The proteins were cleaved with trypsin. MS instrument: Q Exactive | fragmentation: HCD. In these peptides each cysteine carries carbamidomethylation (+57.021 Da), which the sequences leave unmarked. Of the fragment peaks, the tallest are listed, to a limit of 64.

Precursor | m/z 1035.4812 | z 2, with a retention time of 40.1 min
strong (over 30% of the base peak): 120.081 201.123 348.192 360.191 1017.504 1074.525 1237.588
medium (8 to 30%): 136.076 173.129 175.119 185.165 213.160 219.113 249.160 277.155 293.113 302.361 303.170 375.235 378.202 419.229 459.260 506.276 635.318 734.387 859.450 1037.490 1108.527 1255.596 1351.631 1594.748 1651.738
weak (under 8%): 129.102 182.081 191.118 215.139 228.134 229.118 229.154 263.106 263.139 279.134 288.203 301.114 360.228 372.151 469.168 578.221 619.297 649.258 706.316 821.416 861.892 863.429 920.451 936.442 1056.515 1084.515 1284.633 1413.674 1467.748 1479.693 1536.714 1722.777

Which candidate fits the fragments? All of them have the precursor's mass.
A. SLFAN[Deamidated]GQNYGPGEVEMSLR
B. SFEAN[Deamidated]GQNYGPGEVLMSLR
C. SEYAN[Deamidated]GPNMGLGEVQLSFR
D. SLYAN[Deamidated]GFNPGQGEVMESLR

A, namely SLFAN[Deamidated]GQNYGPGEVEMSLR. Count the b and y ions that match: 21 for A, 4 for B, 1 for C and 8 for D.

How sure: high, 99%
Marked peaks: y1 +R 175.119; y2 +L 288.203; y3 +S 375.235; y4 +M 506.276; y5 +E 635.318; y6 +V 734.387; y7 +E 863.429; y8 +G 920.451; y9 +P 1017.504; y10 +G 1074.525; y11 +Y 1237.588; y11++ 619.297; y12 +N 1351.631; y13 +Q 1479.693; y14 +G 1536.714; y15 +N[Deamidated] 1651.738; y16 +A 1722.777; y16++ 861.892; b2 +SL 201.123; b3 +F 348.192; b4 +A 419.229; y10-H2O 1056.515; a2 173.129; internal FA-CO 191.118; internal FA 219.113; internal EV 229.118; internal N[Deamidated]GQ 301.114; internal AN[Deamidated]GQ 372.151; F immonium 120.081; Y immonium 136.076